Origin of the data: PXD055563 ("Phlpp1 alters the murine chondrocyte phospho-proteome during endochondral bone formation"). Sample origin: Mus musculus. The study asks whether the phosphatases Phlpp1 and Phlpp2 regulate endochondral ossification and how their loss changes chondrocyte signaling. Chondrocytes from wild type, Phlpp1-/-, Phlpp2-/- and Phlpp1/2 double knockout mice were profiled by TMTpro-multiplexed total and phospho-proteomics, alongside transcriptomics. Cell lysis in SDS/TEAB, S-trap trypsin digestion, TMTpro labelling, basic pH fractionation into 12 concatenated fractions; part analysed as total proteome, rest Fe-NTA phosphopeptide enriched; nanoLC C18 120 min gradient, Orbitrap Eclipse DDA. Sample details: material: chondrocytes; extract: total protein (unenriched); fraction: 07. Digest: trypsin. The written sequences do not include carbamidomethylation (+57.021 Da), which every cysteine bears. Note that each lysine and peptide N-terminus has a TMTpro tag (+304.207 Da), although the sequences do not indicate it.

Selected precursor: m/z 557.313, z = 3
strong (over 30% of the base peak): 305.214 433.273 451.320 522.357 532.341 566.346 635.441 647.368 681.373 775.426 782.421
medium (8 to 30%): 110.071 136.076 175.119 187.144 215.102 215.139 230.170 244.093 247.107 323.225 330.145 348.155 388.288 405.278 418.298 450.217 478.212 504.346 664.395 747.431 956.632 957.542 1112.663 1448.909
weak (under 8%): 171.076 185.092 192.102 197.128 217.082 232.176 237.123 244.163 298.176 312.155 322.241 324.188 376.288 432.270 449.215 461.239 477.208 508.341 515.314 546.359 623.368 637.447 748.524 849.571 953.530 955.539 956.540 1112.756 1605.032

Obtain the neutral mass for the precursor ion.
The calculation (m/z − 1.00728) × 3 returns 1668.917 Da.

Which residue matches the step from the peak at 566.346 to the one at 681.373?
A residue mass of 115.027, that of asparagine (N) with deamidation, matches the observed gap of 115.027.

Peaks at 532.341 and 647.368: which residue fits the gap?
Delta = 115.027; match: aspartate (D) (residue mass 115.027).

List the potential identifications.
QVDQLTN(+0.98)DK (confidence 99%)

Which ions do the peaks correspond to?
y1	451.32
y2	566.35
y3	681.37
y4	782.42
b1	433.27
b2	532.34
b3	647.37
b4	775.43
b2-NH3	515.31
a1	405.28
a2	504.35
a4	747.43
int LT-CO	187.14
int LT-H2O	197.13
int VD	215.10
int LT	215.14
int TN(+0.98)	217.08
int DQ	244.09
tag ion	305.21

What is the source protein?
Vimentin (Vim, P20152), residues 160 to 168.

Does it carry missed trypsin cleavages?
It has none.

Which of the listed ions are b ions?
b1, b2, b3 and b4.

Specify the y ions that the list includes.
y1, y2, y3 and y4.